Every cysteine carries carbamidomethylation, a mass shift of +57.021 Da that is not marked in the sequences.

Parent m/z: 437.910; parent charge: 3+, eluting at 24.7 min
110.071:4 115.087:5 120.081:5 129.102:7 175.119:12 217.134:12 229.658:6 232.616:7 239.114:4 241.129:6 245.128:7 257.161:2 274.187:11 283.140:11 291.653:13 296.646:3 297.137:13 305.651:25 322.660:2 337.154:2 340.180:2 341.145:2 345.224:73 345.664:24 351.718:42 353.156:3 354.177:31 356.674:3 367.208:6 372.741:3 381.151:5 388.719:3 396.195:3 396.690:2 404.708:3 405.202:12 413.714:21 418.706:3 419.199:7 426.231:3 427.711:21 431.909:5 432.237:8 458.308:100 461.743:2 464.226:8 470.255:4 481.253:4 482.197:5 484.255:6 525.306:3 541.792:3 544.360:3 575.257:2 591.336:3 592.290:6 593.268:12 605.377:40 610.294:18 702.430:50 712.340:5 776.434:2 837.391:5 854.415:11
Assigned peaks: 175.119: y1 +R, 274.187: y2 +V, 345.224: y3 +A, 458.308: y4 +L, 229.658: y4(2+), 605.377: y5 +F, 702.430: y6 +P, 351.718: y6(2+), 541.792: y9(2+) +HNE, 367.208: b3 +KTH, 481.253: b4 +N, 241.129: b4(2+), 610.294: b5 +E, 305.651: b5(2+), 354.177: b6(2+) +P, 854.415: b7 +F, 427.711: b7(2+), 484.255: b8(2+) +L, 257.161: y2-NH3, 464.226: b4-NH3, 232.616: b4-NH3(2+), 593.268: b5-NH3, 296.646: b5-H2O(2+), 297.137: b5-NH3(2+), 345.664: b6-NH3(2+), 837.391: b7-NH3, 418.706: b7-H2O(2+), 419.199: b7-NH3(2+), 431.909: precursor-H2O(3+), 432.237: precursor-NH3(3+), 217.134: int(PF-CO), 239.114: int(TH), 245.128: int(PF), 341.145: int(NEP), 353.156: int(THN), 381.151: int(HNE), 482.197: int(THNE), 110.071: imm(H), 120.081: imm(F)
Best match: KTHNEPFLAVR (99%)
Mods: none
Elemental formula: C59H94N18O16
Intensity explained: 83%
Bond coverage: 9 of 10
Observed mass: 1310.708 Da

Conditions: Recorded for this sample: run type: standard. Fragmentation type: HCD. No biological sample was used; the peptides were synthesised.